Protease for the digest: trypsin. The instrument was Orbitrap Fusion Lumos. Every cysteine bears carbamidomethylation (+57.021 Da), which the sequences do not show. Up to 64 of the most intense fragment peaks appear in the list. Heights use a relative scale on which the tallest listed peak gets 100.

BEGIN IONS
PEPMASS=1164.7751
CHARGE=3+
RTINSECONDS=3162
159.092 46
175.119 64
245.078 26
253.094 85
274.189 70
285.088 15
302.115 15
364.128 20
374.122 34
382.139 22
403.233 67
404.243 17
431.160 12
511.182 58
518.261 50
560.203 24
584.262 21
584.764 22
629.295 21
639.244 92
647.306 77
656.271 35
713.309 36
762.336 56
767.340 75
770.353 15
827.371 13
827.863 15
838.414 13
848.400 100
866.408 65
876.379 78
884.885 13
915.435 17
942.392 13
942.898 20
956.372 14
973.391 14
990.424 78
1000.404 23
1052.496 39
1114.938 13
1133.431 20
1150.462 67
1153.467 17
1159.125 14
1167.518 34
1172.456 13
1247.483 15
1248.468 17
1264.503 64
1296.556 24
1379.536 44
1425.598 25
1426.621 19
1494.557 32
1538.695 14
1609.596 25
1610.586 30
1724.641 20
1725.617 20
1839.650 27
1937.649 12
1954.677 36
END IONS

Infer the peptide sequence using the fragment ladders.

Since the precursor at m/z 1164.7751 has charge 3+, its neutral mass is 3491.303 Da.

Starting from water plus a proton (19.018), the y series reads from the C-terminus:
y1 175.119: +156.101 = R
y2 274.189: +99.070 = V
y3 403.233: +129.044 = E
y4 518.261: +115.028 = D
y5 647.306: +129.045 = E
y6 762.336: +115.030 = D
y7 876.379: +114.043 = N
y8 990.424: +114.045 = N
y9 1150.462: +160.038 = C(+57.02)
y10 1264.503: +114.041 = N
y11 1379.536: +115.033 = D
y12 1494.557: +115.021 = D
y13 1609.596: +115.039 = D
y14 1724.641: +115.045 = D
y15 1839.650: +115.009 = D
y16 1954.677: +115.027 = D
From the final y ion to the whole peptide (MH+): 1537.63 = a stretch of undetermined residues

b ladder (N-terminus first), start = proton (1.007):
b2 253.094: +252.087 = a gap that could be D + H
b3 382.139: +129.045 = E
b4 511.182: +129.043 = E
b5 639.244: +128.062 = Q
b6 767.340: +128.096 = K
b7 866.408: +99.068 = V
b8 1052.496: +186.088 = W
b9 1167.518: +115.022 = D
b10 1296.556: +129.038 = E
b11 1425.598: +129.042 = E
b12 1538.695: +113.097 = L/I

Reading, N- to C-terminus: <252.087>EEQKVWDEELDDDDDDNCNNDEDEVR (unresolved stretches are given as masses). Any L could be I.

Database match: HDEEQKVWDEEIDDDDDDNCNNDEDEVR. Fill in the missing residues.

252.087 = HD (calculated 252.086)
The whole peptide comes to 3491.309 Da, against 3491.303 measured.

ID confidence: 99%
Peak annotations:
y1	175.119
y2	274.189
y3	403.233
y4	518.261
y5	647.306
y6	762.336
y7	876.379
y8	990.424
y9	1150.462
y10	1264.503
y11	1379.536
y12	1494.557
y13	1609.596
y14	1724.641
y15	1839.650
y16	1954.677
b2	253.094
b3	382.139
b4	511.182
b5	639.244
b6	767.340
b7	866.408
b8	1052.496
b9	1167.518
b9²⁺	584.262
b10	1296.556
b11	1425.598
b11²⁺	713.309
b12	1538.695
b13²⁺	827.371
b14²⁺	884.885
b15²⁺	942.392
b18²⁺	1114.938
y5-H2O	629.295
y8-NH3	973.391
y9-NH3	1133.431
y10-NH3	1247.483
y16-NH3	1937.649
b3-H2O	364.128
b7-H2O	848.400
a7	838.414
precursor-NH3³⁺	1159.125
DE internal	245.078
WD internal	302.115
DEE internal	374.122
WDE internal	431.160
WDEE internal	560.203
imm(W)	159.092
b9²⁺ isotope	584.764
b15²⁺ isotope	942.898
y13 isotope	1610.586